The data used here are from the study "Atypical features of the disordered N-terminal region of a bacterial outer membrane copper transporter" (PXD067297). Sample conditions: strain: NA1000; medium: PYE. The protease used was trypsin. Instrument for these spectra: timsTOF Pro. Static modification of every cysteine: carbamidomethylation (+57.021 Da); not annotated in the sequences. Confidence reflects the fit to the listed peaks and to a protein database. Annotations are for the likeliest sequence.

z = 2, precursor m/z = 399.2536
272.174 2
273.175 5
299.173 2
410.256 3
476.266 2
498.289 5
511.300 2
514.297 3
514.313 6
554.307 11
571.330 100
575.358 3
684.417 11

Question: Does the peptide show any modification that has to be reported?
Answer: No.

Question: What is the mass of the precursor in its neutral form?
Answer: The neutral mass is 796.493 Da, from (m/z − 1.00728) × 2.

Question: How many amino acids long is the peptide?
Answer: Its length is 7 residues.

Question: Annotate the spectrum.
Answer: y2 (272.174), y4 (514.313), y5 (571.330), y6 (684.417), y5-NH3 (554.307)

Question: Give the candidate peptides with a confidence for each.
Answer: LIGNKPR
Conf.: firm, 99%

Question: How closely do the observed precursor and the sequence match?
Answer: With a calculated m/z of 399.2532, the error comes to +0.9 ppm.

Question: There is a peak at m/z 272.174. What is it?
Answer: m/z 272.174 corresponds to y2, i.e. the last 2 residues (PR), charge 1+.

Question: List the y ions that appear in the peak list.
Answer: y2, y4, y5 and y6.

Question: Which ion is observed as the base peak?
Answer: m/z 571.330, ion y5, the last 5 residues (GNKPR), charge 1+.